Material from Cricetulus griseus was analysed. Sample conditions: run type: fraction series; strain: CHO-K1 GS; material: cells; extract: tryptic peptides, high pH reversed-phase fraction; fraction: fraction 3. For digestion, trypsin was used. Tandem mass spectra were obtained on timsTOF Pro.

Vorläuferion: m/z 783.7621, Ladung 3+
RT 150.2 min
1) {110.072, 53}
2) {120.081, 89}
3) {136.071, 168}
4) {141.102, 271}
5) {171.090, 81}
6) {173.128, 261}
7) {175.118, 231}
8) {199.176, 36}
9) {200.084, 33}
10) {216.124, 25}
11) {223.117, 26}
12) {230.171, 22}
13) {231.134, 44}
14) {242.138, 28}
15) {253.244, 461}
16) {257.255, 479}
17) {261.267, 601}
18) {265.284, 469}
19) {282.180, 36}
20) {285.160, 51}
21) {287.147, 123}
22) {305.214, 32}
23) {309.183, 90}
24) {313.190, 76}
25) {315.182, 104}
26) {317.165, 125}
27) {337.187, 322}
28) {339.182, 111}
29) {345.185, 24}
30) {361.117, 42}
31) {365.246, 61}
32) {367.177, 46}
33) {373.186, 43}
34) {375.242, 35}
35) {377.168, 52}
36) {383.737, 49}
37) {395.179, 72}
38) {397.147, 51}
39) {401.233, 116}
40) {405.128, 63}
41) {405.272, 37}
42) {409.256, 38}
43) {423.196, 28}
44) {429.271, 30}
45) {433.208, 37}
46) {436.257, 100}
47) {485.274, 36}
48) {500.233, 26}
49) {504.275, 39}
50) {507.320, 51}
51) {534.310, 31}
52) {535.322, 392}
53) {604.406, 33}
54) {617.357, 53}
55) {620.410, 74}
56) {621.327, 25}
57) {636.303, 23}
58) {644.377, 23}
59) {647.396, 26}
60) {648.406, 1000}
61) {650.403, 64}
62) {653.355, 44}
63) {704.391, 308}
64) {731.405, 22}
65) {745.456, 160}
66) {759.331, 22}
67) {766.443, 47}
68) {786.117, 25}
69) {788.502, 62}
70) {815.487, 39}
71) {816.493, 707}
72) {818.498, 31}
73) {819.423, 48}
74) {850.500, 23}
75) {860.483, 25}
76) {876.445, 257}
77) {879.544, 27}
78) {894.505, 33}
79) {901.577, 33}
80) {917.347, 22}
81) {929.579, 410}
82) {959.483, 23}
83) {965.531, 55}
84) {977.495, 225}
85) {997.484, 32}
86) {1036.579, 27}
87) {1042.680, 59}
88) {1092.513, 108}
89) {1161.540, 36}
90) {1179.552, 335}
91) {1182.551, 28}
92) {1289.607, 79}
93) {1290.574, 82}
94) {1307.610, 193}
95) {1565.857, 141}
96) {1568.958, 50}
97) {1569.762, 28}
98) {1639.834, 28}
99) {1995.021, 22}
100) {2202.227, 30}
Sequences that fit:
#1 (+304.21)-MVIPALIQSDTGDSLEVTR: confident
Precursor error: +2.7 ppm; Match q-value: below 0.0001; Residues whose order the peaks leave open: V17-T18
Annotated peaks: 648.406 (b3+) | 816.493 (b5+) | 929.579 (b6+) | 535.322 (b2+) | 1179.552 (y11+) | 704.391 (y6+) | 876.445 (y8+) | 175.118 (y1+) | 977.495 (y9+) | 1307.610 (y12+) | 745.456 (b4+) | 1092.513 (y10+) | 436.257 (b1+) | 309.183 (y5++) | 1290.574 (y12-NH3+) | 1289.607 (y12-H2O+) | 620.410 (a3+) | 788.502 (a5+) | 1042.680 (b7+) | 617.357 (y5+) | 507.320 (a2+) | 819.423 (y7+) | 504.275 (y4+) | 1161.540 (y11-H2O+) | 282.180 (int IPA) | 375.242 (y3+) | 305.214 (cleaved tag) | 959.483 (y9-H2O+)